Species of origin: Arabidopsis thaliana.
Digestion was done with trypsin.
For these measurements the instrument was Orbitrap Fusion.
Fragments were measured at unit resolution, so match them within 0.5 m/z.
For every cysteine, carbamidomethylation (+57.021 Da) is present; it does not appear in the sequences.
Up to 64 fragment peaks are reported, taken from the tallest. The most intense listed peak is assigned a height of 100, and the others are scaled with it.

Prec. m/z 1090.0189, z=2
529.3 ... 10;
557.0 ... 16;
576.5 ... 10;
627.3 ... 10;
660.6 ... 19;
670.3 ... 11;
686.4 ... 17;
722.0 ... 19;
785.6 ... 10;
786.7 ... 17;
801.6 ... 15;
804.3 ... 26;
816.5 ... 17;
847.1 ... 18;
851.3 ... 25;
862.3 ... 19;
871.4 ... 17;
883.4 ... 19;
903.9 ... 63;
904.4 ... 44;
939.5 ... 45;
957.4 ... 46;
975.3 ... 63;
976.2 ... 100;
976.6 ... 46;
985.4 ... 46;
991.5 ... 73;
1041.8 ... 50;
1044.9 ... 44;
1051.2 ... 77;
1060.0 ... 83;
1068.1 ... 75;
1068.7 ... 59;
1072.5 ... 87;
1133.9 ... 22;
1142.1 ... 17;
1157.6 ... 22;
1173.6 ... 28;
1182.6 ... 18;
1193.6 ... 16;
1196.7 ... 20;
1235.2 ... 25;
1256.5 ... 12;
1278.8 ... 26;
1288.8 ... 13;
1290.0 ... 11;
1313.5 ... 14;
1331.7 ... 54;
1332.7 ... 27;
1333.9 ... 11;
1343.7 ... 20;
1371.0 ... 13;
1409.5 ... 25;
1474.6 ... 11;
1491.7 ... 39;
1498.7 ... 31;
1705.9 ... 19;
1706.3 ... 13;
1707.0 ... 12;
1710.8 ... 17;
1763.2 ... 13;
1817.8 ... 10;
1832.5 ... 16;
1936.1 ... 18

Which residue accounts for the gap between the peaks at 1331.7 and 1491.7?
The observed gap, 160.0, agrees with the residue mass of cysteine (C) with carbamidomethylation, 160.0.

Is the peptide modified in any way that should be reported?
None to report.

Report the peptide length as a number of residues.
Length: 20 residues.

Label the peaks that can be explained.
| m/z | ion |
|---|---|
| 1072.5 | y10 |
| 1173.6 | y11 |
| 1331.7 | y13 |
| 1491.7 | y14 |
| 1705.9 | y16 |
| 1936.1 | y18 |
| 1278.8 | b12 |
| 1498.7 | b14 |
| 847.1 | b16++ |
| 903.9 | b17++ |
| 883.4 | y8-H2O |
| 1474.6 | y14-NH3 |
| 1817.8 | y17-NH3 |
| 670.3 | b6-H2O |
| 1332.7 | y13 iso1 |

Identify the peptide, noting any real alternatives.
  SRTETLCTGTGNYGHGNVVR | 99%

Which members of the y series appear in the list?
y10, y11, y13, y14, y16 and y18.

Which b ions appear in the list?
b12, b14, b16 and b17.